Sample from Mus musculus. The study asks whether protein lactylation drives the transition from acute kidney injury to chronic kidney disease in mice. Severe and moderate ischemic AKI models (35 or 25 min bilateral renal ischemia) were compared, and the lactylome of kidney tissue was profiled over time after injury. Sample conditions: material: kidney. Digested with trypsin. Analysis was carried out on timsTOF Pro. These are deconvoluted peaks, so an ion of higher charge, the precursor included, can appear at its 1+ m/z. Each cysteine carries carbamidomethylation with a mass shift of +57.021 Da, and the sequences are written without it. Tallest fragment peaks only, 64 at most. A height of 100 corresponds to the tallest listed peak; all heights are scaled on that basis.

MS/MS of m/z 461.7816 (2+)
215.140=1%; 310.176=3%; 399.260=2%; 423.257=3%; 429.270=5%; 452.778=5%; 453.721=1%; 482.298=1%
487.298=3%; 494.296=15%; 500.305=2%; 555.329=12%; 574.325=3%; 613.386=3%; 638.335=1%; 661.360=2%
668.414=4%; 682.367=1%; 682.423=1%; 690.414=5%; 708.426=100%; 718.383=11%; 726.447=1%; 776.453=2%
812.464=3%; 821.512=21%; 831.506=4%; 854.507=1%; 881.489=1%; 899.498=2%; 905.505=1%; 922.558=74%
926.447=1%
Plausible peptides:
1. TLK(+86.04)ALYK | 90%
PTMs: hydroxyisobutyrylation on K3
Elemental formula: C44H75N9O12
Calculated monoisotopic mass: 921.5535 Da
Cleavages seen: 6 of 6
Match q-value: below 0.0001
Protein: Phenylalanine-4-hydroxylase (Pah, P16331)
Position in protein: 193-199
Taxon: Mus musculus
Precursor neutral mass: 921.549 Da
Residues whose order the peaks leave open: none
Fragment annotation: [(215.140, "b2"), (310.176, "y2"), (399.260, "int. LK(+86.04)A"), (423.257, "y3"), (429.270, "b3"), (452.778, "precursor-H2O++"), (482.298, "b4-H2O"), (494.296, "y4"), (500.305, "b4"), (613.386, "b5"), (708.426, "y5"), (776.453, "b6"), (821.512, "y6"), (922.558, "precursor")]